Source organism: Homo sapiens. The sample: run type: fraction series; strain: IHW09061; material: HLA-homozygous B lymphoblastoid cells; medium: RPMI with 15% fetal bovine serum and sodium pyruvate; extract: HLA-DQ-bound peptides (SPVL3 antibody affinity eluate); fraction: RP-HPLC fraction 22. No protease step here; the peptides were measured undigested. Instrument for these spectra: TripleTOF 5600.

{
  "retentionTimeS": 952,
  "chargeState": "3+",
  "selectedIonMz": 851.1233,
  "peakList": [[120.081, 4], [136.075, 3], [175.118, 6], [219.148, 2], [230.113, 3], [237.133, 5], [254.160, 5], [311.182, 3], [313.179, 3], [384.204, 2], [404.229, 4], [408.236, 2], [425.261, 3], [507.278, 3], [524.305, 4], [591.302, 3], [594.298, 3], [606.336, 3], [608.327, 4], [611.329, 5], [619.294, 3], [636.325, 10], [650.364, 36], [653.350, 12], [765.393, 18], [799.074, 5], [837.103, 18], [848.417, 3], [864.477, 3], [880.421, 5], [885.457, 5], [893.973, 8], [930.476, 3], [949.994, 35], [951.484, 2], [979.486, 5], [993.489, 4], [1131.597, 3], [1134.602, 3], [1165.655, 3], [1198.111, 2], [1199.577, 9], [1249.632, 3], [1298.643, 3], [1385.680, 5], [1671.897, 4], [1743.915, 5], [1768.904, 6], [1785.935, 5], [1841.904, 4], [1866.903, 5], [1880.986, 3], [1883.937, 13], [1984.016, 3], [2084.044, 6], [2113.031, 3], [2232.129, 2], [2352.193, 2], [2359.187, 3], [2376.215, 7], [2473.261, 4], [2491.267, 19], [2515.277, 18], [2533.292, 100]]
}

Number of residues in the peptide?
A total of 22 residues.

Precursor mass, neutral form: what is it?
2550.348 Da, the result of (m/z minus 1.00728) times 3.

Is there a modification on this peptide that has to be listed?
Modifications to report: none.

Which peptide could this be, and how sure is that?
{"RPGRGEPRFISVGYVDDTQFVR": "99%"}

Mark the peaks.
m/z 175.118: y1
m/z 650.364: y5
m/z 765.393: y6
m/z 880.421: y7
m/z 979.486: y8
m/z 1199.577: y10
m/z 1298.643: y11
m/z 1385.680: y12
m/z 949.994: y16 2+
m/z 1198.111: y21 2+
m/z 799.074: y21 3+
m/z 254.160: b2
m/z 311.182: b3
m/z 524.305: b5
m/z 653.350: b6
m/z 1671.897: b15
m/z 893.973: b16 2+
m/z 951.484: b17 2+
m/z 404.229: y3-NH3
m/z 1880.986: y16-H2O
m/z 237.133: b2-NH3
m/z 507.278: b5-NH3
m/z 636.325: b6-NH3
m/z 1768.904: b16-H2O
m/z 885.457: b16-NH3 2+
m/z 1883.937: b17-H2O
m/z 993.489: b18-NH3 2+
m/z 2113.031: b19-H2O
m/z 2359.187: b21-H2O
m/z 230.113: int TQ
m/z 594.298: int PGRGEP
m/z 120.081: imm F
m/z 136.075: imm Y